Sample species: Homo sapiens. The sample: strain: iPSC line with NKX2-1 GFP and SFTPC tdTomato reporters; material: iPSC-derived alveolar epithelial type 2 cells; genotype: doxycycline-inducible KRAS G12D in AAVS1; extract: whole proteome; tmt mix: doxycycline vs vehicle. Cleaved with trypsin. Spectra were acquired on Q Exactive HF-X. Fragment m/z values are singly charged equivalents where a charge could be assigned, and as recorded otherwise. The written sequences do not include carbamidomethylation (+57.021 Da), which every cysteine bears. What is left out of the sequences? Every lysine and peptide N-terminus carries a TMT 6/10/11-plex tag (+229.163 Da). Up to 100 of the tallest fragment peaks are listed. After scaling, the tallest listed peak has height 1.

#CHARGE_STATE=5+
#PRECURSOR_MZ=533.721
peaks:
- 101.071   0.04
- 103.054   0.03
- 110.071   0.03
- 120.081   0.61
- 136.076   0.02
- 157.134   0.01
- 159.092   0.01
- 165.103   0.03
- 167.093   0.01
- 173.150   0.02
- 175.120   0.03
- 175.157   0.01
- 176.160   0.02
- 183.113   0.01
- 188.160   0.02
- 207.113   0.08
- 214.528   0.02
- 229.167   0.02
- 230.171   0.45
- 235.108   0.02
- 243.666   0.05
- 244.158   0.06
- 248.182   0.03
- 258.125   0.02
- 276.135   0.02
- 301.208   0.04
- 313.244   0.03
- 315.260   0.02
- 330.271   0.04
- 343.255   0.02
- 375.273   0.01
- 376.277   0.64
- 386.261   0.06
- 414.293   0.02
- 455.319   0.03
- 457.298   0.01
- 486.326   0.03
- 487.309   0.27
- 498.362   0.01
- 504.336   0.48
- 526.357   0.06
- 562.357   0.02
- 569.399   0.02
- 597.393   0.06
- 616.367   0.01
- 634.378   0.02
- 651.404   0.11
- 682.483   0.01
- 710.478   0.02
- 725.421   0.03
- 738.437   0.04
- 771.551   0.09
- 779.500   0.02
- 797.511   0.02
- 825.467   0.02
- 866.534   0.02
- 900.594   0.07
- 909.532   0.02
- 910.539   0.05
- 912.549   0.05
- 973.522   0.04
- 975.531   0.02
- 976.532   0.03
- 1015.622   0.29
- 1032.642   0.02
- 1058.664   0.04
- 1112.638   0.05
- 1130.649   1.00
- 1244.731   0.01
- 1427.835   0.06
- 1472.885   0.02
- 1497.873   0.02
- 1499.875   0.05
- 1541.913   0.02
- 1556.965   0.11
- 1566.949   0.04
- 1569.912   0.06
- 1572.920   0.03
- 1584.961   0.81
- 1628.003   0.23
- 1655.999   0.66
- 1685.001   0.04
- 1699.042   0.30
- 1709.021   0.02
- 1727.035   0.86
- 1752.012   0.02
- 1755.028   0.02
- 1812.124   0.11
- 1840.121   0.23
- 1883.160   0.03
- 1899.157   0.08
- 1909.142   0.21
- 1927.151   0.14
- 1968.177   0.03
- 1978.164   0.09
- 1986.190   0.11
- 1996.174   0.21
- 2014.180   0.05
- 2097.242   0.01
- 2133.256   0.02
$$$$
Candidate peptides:
1. ALKEDDPKAALSSFQK (very strong)
Chemical formula: C109[13C]16H206N24[15N]4O34
Matched intensity: 85%
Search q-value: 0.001
Observed mass: 2663.569 Da
Identified fragments:
immonium Q	101.071
immonium F	120.081
int(SF-CO)	207.113
tag ion	230.171
int(SF)	235.108
y2-NH3 2+	244.158
int(FQ)	276.135
b1	301.208
y1	376.277
b2	414.293
int(PK)	455.319
y2-H2O	486.326
y2-NH3	487.309
y2	504.336
int(PKA)	526.357
int(PKAA)	597.393
y3-NH3	634.378
y3	651.404
int(PKAAL)	710.478
y4	738.437
b3	771.551
int(PKAALS)	797.511
y5	825.467
b4	900.594
b5	1015.622
b6-H2O	1112.638
b6	1130.649
a8	1556.965
b8-H2O	1566.949
b8	1584.961
a9	1628.003
b9	1655.999
a10	1699.042
b10-H2O	1709.021
b10	1727.035
a11	1812.124
b11	1840.121
a12	1899.157
b12-H2O	1909.142
b12	1927.151
a13	1986.190
b13-H2O	1996.174
b13	2014.180